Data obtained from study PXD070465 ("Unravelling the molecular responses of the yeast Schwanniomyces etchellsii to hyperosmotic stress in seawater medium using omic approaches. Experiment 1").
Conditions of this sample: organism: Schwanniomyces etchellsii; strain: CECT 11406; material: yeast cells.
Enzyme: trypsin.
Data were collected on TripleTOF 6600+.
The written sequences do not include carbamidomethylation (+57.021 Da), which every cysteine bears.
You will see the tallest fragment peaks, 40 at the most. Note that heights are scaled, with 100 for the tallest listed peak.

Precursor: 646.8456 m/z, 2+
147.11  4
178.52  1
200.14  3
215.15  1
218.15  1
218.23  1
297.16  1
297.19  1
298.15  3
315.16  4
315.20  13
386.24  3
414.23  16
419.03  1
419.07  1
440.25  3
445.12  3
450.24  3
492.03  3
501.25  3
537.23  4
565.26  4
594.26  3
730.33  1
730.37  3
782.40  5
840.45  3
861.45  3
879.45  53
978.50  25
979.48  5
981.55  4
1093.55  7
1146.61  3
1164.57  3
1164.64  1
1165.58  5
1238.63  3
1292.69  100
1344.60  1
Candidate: KADVPPPSADPAK (confident)
PTMs: none | Theoretical neutral mass: 1291.6772 Da | Precursor mass error: -0.4 ppm
Fragment ions: y1 at 147.11 | b2 at 200.14 | y2 at 218.15 | b3-H2O at 297.16 | y3-H2O at 297.19 | b3 at 315.16 | y3 at 315.20 | a4 at 386.24 | b4 at 414.23 | internal-PPPSAD at 565.26 | y8 at 782.40 | y9-H2O at 861.45 | y9 at 879.45 | b10 at 978.50 | y11 at 1093.55 | precursor at 1292.69